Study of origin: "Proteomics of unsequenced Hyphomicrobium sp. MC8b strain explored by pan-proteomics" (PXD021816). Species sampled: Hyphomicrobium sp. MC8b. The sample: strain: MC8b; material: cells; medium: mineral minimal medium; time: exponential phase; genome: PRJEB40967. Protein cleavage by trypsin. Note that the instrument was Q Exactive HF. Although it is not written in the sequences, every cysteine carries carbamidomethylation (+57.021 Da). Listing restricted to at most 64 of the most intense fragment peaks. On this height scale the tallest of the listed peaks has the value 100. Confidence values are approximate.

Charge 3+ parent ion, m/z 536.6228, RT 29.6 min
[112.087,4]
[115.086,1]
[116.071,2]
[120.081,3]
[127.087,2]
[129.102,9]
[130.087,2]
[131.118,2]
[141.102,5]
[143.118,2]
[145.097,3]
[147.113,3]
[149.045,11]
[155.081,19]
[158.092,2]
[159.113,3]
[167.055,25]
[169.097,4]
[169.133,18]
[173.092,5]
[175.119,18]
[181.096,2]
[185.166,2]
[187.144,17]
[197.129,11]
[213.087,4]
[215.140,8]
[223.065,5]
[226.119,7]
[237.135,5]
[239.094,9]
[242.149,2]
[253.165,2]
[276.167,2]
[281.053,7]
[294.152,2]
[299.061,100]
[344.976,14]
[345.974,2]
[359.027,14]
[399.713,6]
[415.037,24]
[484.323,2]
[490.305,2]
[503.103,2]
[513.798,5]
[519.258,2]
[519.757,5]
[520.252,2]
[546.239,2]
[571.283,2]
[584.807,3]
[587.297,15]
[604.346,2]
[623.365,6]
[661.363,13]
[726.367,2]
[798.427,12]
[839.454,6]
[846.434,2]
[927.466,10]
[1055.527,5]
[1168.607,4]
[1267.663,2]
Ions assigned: 175.119 = y1+ +R; 276.167 = y2+ +T; 604.346 = y5+ +NTL; 661.363 = y6+ +G; 798.427 = y7+ +H; 399.713 = y7++; 927.466 = y8+ +E; 1055.527 = y9+ +Q; 1168.607 = y10+ +L; 584.807 = y10++; 173.092 = b2+ +AT; 158.092 = y1-NH3+; 519.258 = y9-H2O++; 519.757 = y9-NH3++; 155.081 = b2-H2O+; 226.119 = b3-H2O+; 145.097 = a2+; 112.087 = immonium R-NH3
Peptide: ATAPVLQEHGNTLTR
Confidence: confident
Modifications: none | Elemental formula: C68H114N22O23 | Monoisotopic mass: 1606.8427 Da | Matched intensity: 25% | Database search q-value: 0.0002 | Observed mass: 1606.847 Da | Order not shown by the fragments: A1-T2, A3-V5, N11-L13